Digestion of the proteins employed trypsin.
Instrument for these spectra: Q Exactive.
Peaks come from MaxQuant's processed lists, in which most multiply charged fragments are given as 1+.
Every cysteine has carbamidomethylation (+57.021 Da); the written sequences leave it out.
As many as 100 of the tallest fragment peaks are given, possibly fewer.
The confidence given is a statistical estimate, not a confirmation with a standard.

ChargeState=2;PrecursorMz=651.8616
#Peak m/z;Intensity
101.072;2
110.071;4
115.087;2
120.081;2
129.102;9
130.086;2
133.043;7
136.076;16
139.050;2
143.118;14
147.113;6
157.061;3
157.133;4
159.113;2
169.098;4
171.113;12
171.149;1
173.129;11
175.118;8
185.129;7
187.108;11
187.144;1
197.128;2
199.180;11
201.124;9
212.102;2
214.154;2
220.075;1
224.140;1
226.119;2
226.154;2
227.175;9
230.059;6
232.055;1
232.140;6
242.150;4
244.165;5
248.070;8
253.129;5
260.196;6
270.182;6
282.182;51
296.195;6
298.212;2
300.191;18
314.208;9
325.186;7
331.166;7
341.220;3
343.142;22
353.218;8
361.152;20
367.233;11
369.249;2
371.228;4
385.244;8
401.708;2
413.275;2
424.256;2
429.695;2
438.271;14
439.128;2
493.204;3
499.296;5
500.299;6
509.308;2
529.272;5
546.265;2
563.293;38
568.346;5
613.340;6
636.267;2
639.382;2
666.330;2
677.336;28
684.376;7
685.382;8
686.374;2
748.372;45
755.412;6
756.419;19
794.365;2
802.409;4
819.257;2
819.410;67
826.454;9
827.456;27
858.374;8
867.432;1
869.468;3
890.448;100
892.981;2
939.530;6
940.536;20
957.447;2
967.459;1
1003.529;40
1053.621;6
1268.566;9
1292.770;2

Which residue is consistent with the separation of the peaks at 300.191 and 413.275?
A gap of 113.084 fits leucine or isoleucine (L/I), residue mass 113.084.

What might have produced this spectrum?
VSILAAANPAYGR - 99%

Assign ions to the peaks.
| m/z | ion |
|---|---|
| 136.076 | Imm-Y |
| 157.133 | internal LA-CO |
| 159.113 | a2 |
| 169.098 | b2-H2O |
| 173.129 | internal SI-CO |
| 175.118 | y1 |
| 185.129 | internal LA |
| 187.108 | b2 |
| 199.180 | internal IL-CO |
| 201.124 | internal SI |
| 212.102 | internal NP |
| 227.175 | internal IL |
| 232.140 | y2 |
| 282.182 | b3-H2O |
| 296.195 | internal SIL-H2O |
| 298.212 | internal ILA |
| 300.191 | b3 |
| 314.208 | internal SIL |
| 369.249 | internal ILAA |
| 385.244 | internal SILA |
| 413.275 | b4 |
| 546.265 | y5-NH3 |
| 563.293 | y5 |
| 677.336 | y6 |
| 748.372 | y7 |
| 819.410 | y8 |
| 890.448 | y9 |
| 1003.529 | y10 |

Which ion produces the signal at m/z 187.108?
m/z 187.108 represents b2, namely the first 2 residues (VS), charge 1+.

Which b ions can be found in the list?
b2, b3 and b4.

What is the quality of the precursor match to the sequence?
Compared with the calculated m/z (651.8619), the error amounts to -0.4 ppm.